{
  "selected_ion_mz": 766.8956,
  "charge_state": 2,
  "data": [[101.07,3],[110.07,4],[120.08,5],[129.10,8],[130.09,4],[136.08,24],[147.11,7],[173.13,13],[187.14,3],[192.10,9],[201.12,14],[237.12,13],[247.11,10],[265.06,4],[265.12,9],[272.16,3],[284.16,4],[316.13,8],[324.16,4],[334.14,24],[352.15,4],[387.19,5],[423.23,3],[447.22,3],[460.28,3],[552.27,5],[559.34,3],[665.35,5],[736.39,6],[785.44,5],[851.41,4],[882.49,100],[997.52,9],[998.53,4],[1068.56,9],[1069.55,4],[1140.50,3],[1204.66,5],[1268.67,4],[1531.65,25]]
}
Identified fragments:
y8	882.49
immonium Y	136.08
b3-H2O	334.14
y2-NH3	201.12
a2	237.12
b2-H2O	247.11
y9	997.52
y10	1068.56
b2	265.12
y1-H2O	129.10
y1	147.11
internal SLAD	387.19
y7	785.44
internal PPEVE	552.27
internal PPEVEL	665.35
a3	324.16
y1-NH3	130.09
b3	352.15
y12	1268.67
internal SLA	272.16
b4-H2O	447.22
y5	559.34
y4	460.28
Rank 1: YTSLADPPEVELAK (confidence 0.99)
Modifications: none; Molecular formula: C69H109N15O24; Monoisotopic mass: 1531.7770 Da; Error: -0.2 ppm; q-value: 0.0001; Organism: Danio rerio

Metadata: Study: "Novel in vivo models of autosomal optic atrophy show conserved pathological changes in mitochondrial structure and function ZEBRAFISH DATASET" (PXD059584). The origin of the sample is Danio rerio. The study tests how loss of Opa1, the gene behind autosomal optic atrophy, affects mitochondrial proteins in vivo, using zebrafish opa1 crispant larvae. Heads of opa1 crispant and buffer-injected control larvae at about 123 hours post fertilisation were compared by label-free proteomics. Recorded for this sample: material: larval heads. The proteins were cleaved with trypsin. Data were collected on Q Exactive. The peak lists were processed by MaxQuant, which moves fragments of known charge to their 1+ m/z.